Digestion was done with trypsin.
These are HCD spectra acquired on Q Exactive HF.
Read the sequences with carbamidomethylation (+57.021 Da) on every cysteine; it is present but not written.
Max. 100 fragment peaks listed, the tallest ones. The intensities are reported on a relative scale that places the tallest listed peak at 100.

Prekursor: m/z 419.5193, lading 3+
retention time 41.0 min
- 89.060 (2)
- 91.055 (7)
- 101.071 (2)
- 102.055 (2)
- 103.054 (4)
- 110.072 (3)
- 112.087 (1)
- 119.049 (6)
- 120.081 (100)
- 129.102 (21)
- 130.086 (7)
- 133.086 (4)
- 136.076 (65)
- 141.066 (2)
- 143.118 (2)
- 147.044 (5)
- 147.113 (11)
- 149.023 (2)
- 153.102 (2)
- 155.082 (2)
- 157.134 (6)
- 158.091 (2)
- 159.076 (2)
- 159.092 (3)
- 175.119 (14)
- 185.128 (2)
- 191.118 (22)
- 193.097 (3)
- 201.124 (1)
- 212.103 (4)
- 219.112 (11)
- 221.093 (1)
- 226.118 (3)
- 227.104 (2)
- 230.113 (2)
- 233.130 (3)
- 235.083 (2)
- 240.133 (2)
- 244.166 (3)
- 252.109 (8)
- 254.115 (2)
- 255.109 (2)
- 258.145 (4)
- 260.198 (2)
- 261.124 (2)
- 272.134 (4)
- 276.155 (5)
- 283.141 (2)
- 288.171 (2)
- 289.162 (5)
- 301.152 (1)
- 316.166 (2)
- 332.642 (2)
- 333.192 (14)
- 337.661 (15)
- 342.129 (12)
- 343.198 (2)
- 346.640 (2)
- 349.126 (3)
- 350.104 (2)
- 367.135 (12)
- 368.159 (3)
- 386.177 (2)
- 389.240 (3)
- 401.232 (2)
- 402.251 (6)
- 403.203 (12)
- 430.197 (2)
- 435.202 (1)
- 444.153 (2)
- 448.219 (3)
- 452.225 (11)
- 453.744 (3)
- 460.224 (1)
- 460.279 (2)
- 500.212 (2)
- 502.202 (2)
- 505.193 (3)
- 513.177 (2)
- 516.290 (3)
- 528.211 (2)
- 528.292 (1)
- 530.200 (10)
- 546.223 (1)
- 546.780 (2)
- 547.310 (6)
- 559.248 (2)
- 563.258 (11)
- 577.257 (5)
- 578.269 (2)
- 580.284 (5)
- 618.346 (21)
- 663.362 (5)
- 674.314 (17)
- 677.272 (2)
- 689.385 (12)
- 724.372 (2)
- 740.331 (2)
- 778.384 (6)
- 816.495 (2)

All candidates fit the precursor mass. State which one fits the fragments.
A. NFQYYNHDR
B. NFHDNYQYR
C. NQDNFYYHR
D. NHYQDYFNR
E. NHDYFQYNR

E
Matching the b and y ions to the spectrum gives 1 for A, 1 for B, 1 for C, 3 for D and 8 for E.

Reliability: 99%
Fragment ions: 101.071 [Q immonium], 110.072 [H immonium], 112.087 [R-NH3 immonium], 120.081 [F immonium], 136.076 [Y immonium], 158.091 [y1-NH3], 175.119 [y1], 235.083 [b2-NH3], 252.109 [b2], 272.134 [y2-NH3], 289.162 [y2], 349.126 [b3-H2O], 367.135 [b3], 435.202 [y3-NH3], 452.225 [y3], 502.202 [a4], 513.177 [b4-NH3], 530.200 [b4], 563.258 [y4-NH3], 580.284 [y4], 677.272 [b5]
Probable co-eluting peptide: FAASALEK, charge 2, m/z 418.73; its peaks: 147.113 [y1], 219.112 [b2], 276.155 [y2], 389.240 [y3], 448.219 [b5], 460.279 [y4], 547.310 [y5], 618.346 [y6], 689.385 [y7]